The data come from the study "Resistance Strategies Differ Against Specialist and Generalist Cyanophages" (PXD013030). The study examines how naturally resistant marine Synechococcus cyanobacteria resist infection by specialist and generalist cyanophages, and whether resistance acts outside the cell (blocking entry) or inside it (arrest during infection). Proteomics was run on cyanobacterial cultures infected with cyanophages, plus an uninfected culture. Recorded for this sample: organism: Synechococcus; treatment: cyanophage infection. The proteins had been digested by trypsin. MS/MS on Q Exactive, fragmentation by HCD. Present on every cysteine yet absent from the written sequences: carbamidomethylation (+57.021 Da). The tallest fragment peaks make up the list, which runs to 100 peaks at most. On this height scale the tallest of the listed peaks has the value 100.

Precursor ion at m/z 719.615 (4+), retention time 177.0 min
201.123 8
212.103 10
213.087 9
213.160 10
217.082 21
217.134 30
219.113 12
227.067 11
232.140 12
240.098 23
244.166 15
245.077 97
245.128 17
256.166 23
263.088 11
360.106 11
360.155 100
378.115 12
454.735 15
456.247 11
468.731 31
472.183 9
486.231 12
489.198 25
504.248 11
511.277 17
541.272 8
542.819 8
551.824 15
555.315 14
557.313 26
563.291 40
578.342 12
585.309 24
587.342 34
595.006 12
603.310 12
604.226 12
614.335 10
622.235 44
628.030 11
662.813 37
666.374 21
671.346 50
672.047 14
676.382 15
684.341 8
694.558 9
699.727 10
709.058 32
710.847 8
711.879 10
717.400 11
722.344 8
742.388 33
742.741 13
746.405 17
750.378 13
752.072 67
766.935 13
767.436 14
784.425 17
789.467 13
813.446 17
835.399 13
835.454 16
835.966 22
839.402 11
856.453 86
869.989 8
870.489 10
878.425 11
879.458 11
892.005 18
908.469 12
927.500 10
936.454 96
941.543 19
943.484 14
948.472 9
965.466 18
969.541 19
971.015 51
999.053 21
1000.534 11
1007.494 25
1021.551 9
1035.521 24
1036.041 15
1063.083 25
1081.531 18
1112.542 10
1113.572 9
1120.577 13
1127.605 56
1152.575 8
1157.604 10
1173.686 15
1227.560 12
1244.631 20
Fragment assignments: 245.077 y2-H2O+ | 256.166 b3+ | 263.088 y2+ | 360.106 y3-H2O+ | 360.155 int PFD | 378.115 y3+ | 456.247 int LVDQ | 489.198 int EPFD | 542.819 b10-H2O++ | 551.824 b10++ | 557.313 b15+++ | 578.342 b11-H2O++ | 587.342 b11++ | 595.006 b16+++ | 604.226 y5-H2O+ | 622.235 y5+ | 628.030 b17+++ | 666.374 b18+++ | 709.058 b19+++ | 717.400 b13++ | 752.072 b20+++ | 766.935 b14++ | 767.436 b14++ isotope | 784.425 b21+++ | 870.489 b8-H2O+ | 892.005 b16++ | 941.543 b17++ | 999.053 b18++ | 1063.083 b19++ | 1127.605 b20++ | 1173.686 b11+
Likeliest peptide: ALAIHRPELTAPYVHLVDQEPFDED (99%)
Chemical formula: C130H195N33O41; Calculated mass: 2874.4188 Da; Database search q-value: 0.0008; Order not shown by the fragments: A1-A3, I4-T10, P12-Y13, E24-D25